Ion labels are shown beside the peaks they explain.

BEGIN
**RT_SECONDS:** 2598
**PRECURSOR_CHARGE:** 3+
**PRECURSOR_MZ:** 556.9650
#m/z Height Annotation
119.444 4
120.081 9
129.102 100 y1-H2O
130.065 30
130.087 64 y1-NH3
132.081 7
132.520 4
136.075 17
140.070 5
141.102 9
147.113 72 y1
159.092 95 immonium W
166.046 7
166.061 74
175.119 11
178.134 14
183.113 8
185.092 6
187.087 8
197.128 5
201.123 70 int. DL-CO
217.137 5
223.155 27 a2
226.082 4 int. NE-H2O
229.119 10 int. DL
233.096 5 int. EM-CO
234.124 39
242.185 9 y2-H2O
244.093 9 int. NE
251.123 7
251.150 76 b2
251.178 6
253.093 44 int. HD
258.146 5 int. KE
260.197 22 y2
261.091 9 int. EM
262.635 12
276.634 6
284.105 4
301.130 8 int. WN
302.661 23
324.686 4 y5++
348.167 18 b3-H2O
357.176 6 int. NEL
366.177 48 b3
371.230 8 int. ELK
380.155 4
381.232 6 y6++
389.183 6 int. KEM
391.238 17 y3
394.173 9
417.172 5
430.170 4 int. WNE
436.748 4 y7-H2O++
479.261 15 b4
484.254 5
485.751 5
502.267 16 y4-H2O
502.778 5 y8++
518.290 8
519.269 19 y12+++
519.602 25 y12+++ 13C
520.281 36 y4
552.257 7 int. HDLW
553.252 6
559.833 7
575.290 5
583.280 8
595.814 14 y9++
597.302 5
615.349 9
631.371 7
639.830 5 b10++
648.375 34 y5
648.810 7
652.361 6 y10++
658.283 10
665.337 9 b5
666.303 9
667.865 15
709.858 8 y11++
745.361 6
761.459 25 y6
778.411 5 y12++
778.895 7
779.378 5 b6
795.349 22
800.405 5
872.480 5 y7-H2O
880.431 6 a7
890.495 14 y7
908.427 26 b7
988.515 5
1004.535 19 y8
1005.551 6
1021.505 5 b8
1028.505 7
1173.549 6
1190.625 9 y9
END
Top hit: IHDLWNELKEMLK [confident, 99%]
Molecular formula: C76H121N19O21S; Monoisotopic mass: 1667.8705 Da; Share of listed intensity explained: 68%; Protein: Spectrin beta chain (EmuJ_000849000, A0A068YF82); Species: Echinococcus multilocularis

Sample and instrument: Sample from Echinococcus multilocularis. Experimental condition: material: metacestode vesicle tissue; method: nanoLC C18, Q Exactive, data-dependent label-free. Protein cleavage by trypsin. Peptide fragmentation: HCD.